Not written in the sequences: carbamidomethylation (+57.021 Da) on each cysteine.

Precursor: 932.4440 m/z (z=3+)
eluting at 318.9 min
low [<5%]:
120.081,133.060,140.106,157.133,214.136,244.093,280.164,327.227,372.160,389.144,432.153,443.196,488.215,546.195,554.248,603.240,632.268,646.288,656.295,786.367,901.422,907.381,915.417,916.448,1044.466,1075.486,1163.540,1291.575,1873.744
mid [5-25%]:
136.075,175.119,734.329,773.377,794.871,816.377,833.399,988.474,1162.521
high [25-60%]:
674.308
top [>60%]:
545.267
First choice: QN[Deamidated]YVDLVSSLSPSLESSSQVEPGTDR (50%); alternatively Q[Deamidated]NYVDLVSSLSPSLESSSQVEPGTDR (45%)
The fragments leave the site open.
Protein's organism: Homo sapiens
Observed mass: 2794.310 Da
Fragment assignments for the first candidate:
ion	m/z
imm Y	136.075
y1	175.119
b2	244.093
b3-18	389.144
b4-18	488.215
y5	545.267
b5-18	603.240
y12^2	646.288
y6-18	656.295
y6	674.308
b6	734.329
y7	773.377
y15-17^2	786.367
y15^2	794.871
b7-17	816.377
b7	833.399
y8	901.422
y9	988.474
y10	1075.486
y11	1162.521
y12	1291.575

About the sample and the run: Species of origin: Homo sapiens. The sample: extract: multidrug inhibitor bead kinase enrichment; method: 2 m monolithic silica-C18 column, Q Exactive. Enzymatic digestion was performed using trypsin. The fragments were produced by HCD.